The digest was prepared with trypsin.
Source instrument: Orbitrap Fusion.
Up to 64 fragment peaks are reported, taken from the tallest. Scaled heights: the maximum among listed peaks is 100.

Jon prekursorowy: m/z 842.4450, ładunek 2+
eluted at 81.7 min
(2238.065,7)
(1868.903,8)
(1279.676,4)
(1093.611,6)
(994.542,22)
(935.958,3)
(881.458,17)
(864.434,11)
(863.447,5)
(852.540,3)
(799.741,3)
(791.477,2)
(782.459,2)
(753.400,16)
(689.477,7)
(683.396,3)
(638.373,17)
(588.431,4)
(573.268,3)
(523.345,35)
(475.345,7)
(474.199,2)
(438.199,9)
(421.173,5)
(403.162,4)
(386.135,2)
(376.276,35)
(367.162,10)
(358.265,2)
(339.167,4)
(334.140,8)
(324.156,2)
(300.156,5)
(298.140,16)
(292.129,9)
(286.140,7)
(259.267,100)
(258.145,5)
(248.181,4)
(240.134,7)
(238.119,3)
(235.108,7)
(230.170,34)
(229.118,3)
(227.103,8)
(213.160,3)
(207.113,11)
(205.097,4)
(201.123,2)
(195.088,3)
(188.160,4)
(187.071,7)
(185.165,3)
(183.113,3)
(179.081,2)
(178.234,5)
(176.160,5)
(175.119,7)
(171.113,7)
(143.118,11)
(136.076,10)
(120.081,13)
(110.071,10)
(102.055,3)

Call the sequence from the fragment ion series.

Precursor record: m/z 842.4450 | charge 2+ | neutral mass 1682.875 Da.

y fragments, read from the C-terminus, starting with one water and one proton (19.018):
y1 376.276: +357.258 = K(+229.16)
y2 523.345: +147.069 = F
y3 638.373: +115.028 = D
y4 753.400: +115.027 = D
y5 881.458: +128.058 = Q
y6 994.542: +113.084 = L/I
y7 1093.611: +99.069 = V
y? 1279.676: +186.065 = a gap that could be W, or A + D, or E + G
The whole peptide (MH+) lies 404.21 above the last y ion, matching an open gap

b series from the N-terminal end, starting value H+ (1.007):
b2 171.113: +170.106 = a gap that could be A + V, or G + L/I
b3 258.145: +87.032 = S

Joining the ladders at b 258.145 and y 1279.676: 147.07 = F

Sequence with mass gaps: [170.106 Da]SF[186.065 Da]VLQDDFK[TMT6plex]. L stands for leucine or isoleucine, which have the same mass.

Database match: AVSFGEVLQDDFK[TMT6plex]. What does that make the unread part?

170.106 Da is AV, whose residues add up to 170.106.
186.065 Da is GE, whose residues add up to 186.064.
The peptide's calculated mass is 1682.872 Da.

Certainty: 0.99
Annotated peaks: Imm-E = 102.055 | Imm-F = 120.081 | a2 = 143.118 | b2 = 171.113 | tag ion = 230.170 | b3-H2O = 240.134 | b3 = 258.145 | GEV internal = 286.140 | SFG internal = 292.129 | FGE internal = 334.140 | y1-H2O = 358.265 | y1 = 376.276 | SFGE internal = 421.173 | y2 = 523.345 | b6-H2O = 573.268 | y3 = 638.373 | y4 = 753.400 | y5-H2O = 863.447 | y5-NH3 = 864.434 | y5 = 881.458 | y6 = 994.542 | y7 = 1093.611 | y9 = 1279.676